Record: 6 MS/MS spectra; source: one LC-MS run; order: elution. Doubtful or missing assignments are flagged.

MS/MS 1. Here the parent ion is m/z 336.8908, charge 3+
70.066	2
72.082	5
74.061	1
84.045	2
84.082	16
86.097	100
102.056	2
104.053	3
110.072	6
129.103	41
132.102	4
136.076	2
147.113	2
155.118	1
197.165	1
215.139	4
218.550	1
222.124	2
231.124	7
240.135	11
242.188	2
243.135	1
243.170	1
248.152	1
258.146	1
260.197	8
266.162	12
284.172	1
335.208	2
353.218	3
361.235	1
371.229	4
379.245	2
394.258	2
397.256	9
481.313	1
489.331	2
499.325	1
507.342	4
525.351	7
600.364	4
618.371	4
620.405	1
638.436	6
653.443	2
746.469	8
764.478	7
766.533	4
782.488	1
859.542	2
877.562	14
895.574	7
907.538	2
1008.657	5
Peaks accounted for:
  132.10 y1
  260.20 y2
  397.26 y3
  525.35 y4
  638.44 y5
  766.53 y6
  895.57 y7
  243.14 b2
  371.23 b3
  877.56 b7
  242.19 y2-H2O
  243.17 y2-NH3
  379.25 y3-H2O
  507.34 y4-H2O
  353.22 b3-H2O
  215.14 a2
  1008.66 parent
  240.14 int(EK-H2O)
  258.15 int(EK)
  266.16 int(KH)
  394.26 int(KHK)
  499.33 int(EKIK)
  84.05 immonium E-H2O
  84.08 immonium K-NH3
  86.10 immonium L/I
  102.06 immonium E
  110.07 immonium H
Leading candidate: IEKIKHKL, probability 95%

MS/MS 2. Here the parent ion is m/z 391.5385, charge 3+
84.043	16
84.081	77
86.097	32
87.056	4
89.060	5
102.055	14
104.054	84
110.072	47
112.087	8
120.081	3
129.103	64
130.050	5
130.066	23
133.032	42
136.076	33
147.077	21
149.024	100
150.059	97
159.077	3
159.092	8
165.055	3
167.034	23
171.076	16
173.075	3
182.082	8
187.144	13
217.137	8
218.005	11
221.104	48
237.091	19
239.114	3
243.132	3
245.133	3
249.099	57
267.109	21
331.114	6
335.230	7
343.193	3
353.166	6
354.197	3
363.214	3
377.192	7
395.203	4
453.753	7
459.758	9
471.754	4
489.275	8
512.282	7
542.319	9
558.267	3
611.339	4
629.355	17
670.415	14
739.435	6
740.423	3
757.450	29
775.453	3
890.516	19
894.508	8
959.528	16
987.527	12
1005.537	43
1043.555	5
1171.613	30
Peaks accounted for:
  150.06 y1
  237.09 y2
  453.75 y7^2+
  1043.56 y8
  267.11 b2
  395.20 b3
  512.28 b8^2+
  249.10 b2-H2O
  377.19 b3-H2O
  459.76 b7-H2O^2+
  1005.54 b8-H2O
  102.06 a1
  239.11 a2
  542.32 int(KRWA)
  84.04 immonium E-H2O
  84.08 immonium K-NH3
  104.05 immonium M
  110.07 immonium H
  112.09 immonium R-NH3
  159.09 immonium W
Leading candidate: EHKKRWASM, probability 90%

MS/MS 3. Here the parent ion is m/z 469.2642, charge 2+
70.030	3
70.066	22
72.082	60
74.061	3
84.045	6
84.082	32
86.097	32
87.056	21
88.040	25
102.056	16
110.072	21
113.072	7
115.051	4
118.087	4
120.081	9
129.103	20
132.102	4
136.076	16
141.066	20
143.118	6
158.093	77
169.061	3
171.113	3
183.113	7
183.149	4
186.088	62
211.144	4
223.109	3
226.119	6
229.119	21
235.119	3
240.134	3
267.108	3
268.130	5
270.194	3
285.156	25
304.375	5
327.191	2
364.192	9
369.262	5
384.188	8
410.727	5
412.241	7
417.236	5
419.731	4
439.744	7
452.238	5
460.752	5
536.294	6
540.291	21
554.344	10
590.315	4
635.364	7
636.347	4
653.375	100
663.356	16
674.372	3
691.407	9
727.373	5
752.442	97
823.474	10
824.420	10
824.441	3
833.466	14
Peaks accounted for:
  118.09 y1
  384.19 y3
  540.29 y4
  653.38 y5
  327.19 y5^2+
  752.44 y6
  823.47 y7
  412.24 y7^2+
  186.09 b2
  285.16 b3
  554.34 b5
  691.41 b6
  410.73 b7^2+
  229.12 y2-H2O
  635.36 y5-H2O
  636.35 y5-NH3
  169.06 b2-NH3
  268.13 b3-NH3
  674.37 b6-NH3
  87.06 a1
  158.09 a2
  460.75 parent-NH3^2+
  143.12 int(AV-CO)
  171.11 int(AV)
  267.11 int(HE)
  270.19 int(IR)
  369.26 int(VIR)
  536.29 int(IRHE)
  72.08 immonium V
  84.05 immonium E-H2O
  86.10 immonium L/I
  102.06 immonium E
  110.07 immonium H
Leading candidate: NAVIRHEV, probability 98%

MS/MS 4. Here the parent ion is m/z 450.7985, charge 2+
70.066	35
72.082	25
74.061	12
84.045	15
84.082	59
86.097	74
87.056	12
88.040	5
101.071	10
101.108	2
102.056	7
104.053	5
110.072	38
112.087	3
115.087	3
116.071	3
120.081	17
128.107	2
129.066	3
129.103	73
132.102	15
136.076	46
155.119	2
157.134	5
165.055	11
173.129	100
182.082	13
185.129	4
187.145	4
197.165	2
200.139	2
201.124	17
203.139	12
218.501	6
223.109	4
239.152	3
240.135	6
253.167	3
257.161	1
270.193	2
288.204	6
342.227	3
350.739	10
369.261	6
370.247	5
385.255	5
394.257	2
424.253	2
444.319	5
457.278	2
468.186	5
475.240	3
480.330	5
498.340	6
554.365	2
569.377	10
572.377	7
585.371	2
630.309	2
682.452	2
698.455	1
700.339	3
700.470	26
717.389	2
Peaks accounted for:
  132.10 y1
  203.14 y2
  444.32 y4
  572.38 y5
  700.47 y6
  350.74 y6^2+
  201.12 b2
  457.28 b4
  585.37 b5
  698.46 b6
  385.26 b7^2+
  185.13 y2-H2O
  342.23 y6-NH3^2+
  74.06 a1
  173.13 a2
  257.16 int(KQ)
  370.25 int(QKL)
  498.34 int(KQKL)
  72.08 immonium V
  84.05 immonium Q-NH3
  84.08 immonium K-NH3
  86.10 immonium L/I
  101.07 immonium Q
  101.11 immonium K
Leading candidate: TVKQKLAL, probability 90%

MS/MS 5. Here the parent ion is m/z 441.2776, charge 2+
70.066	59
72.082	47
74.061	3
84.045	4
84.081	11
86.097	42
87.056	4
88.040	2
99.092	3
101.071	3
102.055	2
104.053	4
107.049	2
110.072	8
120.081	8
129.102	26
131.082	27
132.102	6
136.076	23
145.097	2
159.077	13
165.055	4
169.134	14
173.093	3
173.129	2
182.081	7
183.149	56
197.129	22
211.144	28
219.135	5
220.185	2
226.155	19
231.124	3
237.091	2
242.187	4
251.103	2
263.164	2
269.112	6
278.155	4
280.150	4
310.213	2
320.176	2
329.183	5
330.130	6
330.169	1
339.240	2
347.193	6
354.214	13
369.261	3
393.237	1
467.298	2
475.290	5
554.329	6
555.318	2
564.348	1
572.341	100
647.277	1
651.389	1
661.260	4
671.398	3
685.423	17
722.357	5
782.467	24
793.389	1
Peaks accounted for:
  132.10 y1
  219.14 y2
  347.19 y3
  475.29 y4
  572.34 y5
  685.42 y6
  197.13 b2
  310.21 b3
  329.18 y3-H2O
  330.17 y3-NH3
  554.33 y5-H2O
  555.32 y5-NH3
  169.13 a2
  183.15 int(PL-CO)
  211.14 int(PL)
  226.16 int(PK)
  339.24 int(LPK)
  354.21 int(PKQ)
  467.30 int(LPKQ)
  564.35 int(PLPKQ)
  651.39 int(PLPKQS)
  70.07 immonium P
  72.08 immonium V
  84.05 immonium Q-NH3
  84.08 immonium K-NH3
  86.10 immonium L/I
  101.07 immonium Q
Leading candidate: VPLPKQSL, probability 99%

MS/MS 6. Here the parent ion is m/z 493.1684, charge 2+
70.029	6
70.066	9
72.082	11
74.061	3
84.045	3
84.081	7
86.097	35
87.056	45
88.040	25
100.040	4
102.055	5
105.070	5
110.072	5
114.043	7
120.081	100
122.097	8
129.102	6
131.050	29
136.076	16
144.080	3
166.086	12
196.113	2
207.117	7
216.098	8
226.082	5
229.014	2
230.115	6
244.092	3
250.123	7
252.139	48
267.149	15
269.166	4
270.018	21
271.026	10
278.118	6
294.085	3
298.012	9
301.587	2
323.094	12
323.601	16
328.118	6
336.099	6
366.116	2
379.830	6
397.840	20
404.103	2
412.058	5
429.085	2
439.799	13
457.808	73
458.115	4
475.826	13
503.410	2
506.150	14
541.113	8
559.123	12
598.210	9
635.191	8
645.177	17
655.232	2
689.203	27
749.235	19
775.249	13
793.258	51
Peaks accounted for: no ion series assigned
Leading candidate: no peptide assigned

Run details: Species sampled: Homo sapiens. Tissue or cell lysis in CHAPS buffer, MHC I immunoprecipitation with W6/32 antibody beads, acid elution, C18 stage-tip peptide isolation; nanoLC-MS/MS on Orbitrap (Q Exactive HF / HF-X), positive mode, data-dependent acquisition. Sample details: extract: MHC class I immunoprecipitated peptides. These are peptides measured without any protease digest.